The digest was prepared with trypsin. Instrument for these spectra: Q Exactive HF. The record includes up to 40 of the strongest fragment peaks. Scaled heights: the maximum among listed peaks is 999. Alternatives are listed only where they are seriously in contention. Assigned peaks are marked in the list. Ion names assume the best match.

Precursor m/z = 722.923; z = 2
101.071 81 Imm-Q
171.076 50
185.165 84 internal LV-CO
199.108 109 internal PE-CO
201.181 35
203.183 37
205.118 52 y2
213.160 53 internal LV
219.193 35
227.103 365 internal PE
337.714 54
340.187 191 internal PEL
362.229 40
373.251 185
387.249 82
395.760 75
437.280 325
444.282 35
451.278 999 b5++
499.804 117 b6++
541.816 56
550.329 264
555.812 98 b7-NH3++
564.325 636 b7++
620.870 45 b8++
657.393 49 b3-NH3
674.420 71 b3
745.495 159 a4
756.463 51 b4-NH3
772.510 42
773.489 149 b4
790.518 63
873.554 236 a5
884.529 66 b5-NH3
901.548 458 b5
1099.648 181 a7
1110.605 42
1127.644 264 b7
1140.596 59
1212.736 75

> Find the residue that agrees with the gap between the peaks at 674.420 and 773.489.
The peaks are 99.069 apart, matching valine (V) with residue mass 99.068.

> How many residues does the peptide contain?
A total of 10 residues.

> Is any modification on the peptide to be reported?
Yes, it carries an iTRAQ 8-plex tag on the N-terminus.

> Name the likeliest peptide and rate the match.
  [iTRAQ8plex]-RVNVQPELVS, 0.99

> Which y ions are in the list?
y2.

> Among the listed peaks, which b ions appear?
b3, b4, b5, b6, b7 and b8.

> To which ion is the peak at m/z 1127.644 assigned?
The signal at m/z 1127.644 is annotated b7: the first 7 residues (RVNVQPE), charge 1+.

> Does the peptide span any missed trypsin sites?
1 found, after R1.